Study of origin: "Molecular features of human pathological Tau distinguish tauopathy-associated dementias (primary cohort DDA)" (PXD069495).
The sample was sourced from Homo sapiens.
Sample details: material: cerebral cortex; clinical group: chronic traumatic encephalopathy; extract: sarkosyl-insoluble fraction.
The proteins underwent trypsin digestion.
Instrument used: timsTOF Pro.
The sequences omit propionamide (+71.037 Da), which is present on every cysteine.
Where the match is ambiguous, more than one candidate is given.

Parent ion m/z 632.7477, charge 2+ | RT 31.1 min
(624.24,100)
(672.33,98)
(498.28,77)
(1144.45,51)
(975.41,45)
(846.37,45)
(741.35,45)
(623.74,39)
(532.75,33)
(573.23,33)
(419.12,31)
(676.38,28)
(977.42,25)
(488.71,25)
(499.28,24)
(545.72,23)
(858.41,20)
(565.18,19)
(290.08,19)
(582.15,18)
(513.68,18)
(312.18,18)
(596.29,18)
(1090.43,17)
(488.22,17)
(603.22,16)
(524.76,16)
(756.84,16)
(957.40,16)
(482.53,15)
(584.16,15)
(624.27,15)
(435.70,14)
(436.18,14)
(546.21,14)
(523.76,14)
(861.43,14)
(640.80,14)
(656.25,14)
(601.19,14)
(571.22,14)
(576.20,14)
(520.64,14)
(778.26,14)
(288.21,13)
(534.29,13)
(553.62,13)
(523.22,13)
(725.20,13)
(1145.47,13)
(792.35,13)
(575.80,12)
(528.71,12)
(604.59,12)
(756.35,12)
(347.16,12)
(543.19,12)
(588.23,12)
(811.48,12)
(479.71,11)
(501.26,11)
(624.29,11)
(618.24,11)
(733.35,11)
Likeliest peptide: CDECCSVHR
Confidence in the match: 0.99
Next best: none close
Modified residues: only the fixed ones
Monoisotopic mass: 1263.4795 Da
Precursor mass error: +1.1 ppm
Backbone bonds with an ion: 6 of 8
Neutral mass: 1263.481 Da
Cleavage: one end was not made by the enzyme
Residues the ladder does not order: S6-V7, H8-R9
Explained peaks:
  290.08 b2
  312.18 y2
  419.12 b3
  488.22 y7^2+
  498.28 y4
  545.72 y8^2+
  565.18 internal-ECCS
  623.74 prec-18^2+
  624.24 prec-17^2+
  672.33 y5
  846.37 y6
  957.40 y7-18
  975.41 y7
  1090.43 y8